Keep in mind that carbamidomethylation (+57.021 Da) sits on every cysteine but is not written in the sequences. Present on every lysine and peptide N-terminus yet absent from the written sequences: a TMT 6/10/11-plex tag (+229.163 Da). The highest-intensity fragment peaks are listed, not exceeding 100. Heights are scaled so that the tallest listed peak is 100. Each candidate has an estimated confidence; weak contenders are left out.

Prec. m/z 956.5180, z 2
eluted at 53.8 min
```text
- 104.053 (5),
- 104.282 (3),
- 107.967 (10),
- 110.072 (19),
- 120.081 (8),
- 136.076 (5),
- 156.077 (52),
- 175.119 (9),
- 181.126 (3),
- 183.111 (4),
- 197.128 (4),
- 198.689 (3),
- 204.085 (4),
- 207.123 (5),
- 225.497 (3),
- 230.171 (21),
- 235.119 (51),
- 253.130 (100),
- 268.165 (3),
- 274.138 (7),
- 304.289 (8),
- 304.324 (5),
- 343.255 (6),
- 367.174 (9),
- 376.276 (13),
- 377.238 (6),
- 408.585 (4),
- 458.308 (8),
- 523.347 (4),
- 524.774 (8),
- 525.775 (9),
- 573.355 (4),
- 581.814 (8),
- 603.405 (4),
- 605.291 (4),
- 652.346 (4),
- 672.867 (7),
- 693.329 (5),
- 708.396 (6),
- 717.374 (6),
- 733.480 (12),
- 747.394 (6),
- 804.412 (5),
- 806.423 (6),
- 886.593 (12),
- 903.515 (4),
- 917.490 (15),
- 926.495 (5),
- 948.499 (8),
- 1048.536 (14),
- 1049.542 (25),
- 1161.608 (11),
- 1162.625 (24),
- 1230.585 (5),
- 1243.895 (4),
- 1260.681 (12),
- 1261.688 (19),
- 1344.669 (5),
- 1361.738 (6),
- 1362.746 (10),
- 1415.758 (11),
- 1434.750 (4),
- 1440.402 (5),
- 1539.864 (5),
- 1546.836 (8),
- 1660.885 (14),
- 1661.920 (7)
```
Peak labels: y1 +H 156.077, y2 +P 253.130, y3 +N 367.174, y6 +TAL 652.346, b1 +L 343.255, b4 +MNE 717.374, b5 +S 804.412, b6 +L 917.490, b7 +M 1048.536, b8 +L 1161.608, b9 +V 1260.681, b10 +T 1361.738, y2-H2O 235.119, b11-NH3 1415.758, imm(M) 104.053, imm(H) 110.072, tag ion 230.171
Candidates:
1. LMNESLMLVTALNPH (confident, 99%)
PTMs: only the fixed ones; Chemical formula: C81[13C]4H143N20[15N]O24S2; Theoretical neutral mass: 1911.0161 Da; Precursor error: +2.8 ppm; Intensity explained: 49%; Backbone bonds with an ion: 11 of 14; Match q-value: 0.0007; Source protein: Fumarate hydratase, mitochondrial (Fh, P14408); Protein positions: 445-459; Neutral mass: 1911.021 Da; Peptide ends: one end was not made by the enzyme; Order not fixed by the main ion series: M2-E4, A11-L12

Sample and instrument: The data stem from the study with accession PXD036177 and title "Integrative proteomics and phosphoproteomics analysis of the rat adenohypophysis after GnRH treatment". The origin of the sample is Rattus norvegicus. Sample conditions: material: adenohypophysis; multiplexed conditions: negative control and GnRH (gonadorelin) treated. Cleavage enzyme: trypsin. The fragmentation method was HCD, and the measurements were made on Q Exactive HF.